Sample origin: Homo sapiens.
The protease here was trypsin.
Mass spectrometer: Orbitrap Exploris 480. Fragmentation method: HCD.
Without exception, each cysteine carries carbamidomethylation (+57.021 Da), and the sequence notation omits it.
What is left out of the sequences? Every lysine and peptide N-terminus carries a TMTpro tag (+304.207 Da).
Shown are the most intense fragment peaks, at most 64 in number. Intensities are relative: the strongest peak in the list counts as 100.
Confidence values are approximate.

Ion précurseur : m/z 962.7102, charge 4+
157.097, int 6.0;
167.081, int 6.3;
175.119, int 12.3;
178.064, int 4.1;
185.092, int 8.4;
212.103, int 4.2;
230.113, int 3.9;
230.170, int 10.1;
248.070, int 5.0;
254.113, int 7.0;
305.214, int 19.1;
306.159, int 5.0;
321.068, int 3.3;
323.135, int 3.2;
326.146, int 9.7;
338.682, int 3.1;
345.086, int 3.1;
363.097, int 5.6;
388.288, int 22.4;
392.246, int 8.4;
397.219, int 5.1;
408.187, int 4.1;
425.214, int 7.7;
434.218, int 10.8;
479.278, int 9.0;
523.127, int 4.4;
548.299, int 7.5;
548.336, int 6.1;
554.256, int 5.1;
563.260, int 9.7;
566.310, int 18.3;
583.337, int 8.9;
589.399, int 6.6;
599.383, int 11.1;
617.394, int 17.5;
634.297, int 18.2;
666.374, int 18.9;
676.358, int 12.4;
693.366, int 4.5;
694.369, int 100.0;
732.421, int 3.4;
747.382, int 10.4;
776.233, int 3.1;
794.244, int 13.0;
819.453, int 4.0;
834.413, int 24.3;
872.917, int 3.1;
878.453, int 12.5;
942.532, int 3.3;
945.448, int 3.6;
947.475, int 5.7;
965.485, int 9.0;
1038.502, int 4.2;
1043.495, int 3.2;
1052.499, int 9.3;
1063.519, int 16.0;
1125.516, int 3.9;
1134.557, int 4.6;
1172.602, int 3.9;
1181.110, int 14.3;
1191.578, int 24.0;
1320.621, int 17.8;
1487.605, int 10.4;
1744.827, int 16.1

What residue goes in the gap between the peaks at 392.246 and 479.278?
The observed gap, 87.032, agrees with the residue mass of serine (S), 87.032.

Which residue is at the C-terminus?
R = arginine.

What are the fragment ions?
175.119 y1
306.159 y2
434.218 y3
563.260 y4
634.297 y5
747.382 y6
834.413 y7
1063.519 y9
1134.557 y10
1191.578 y11
1320.621 y12
1744.827 y17
872.917 y17 2+
1181.110 y20 2+
392.246 b1
479.278 b2
566.310 b3
694.369 b4
878.453 b6
965.485 b7
1125.516 b8
1487.605 b11
1052.499 b14 2+
945.448 y8-NH3
1172.602 y20-NH3 2+
548.299 b3-H2O
676.358 b4-H2O
947.475 b7-H2O
1043.495 b14-H2O 2+
666.374 a4
157.097 int. PS-CO
167.081 int. PS-H2O
185.092 int. PS
212.103 int. PGG
230.113 int. TQ
248.070 int. SC
321.068 int. CC
326.146 int. PGGN
345.086 int. CSD-H2O
363.097 int. CSD
425.214 int. PGGNV
523.127 int. CCSD
554.256 int. PGGNVE
599.383 int. PSK-H2O
617.394 int. PSK
732.421 int. DPSK
305.214 intact tag

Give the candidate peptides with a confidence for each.
SSSQPSSCCSDPSKPGGNVEGATQSLAEQMR
How sure: 99%

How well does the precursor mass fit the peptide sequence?
Calculated m/z 962.7090 implies an error of +1.3 ppm.

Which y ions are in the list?
y1, y2, y3, y4, y5, y6, y7, y9, y10, y11, y12, y17 and y20.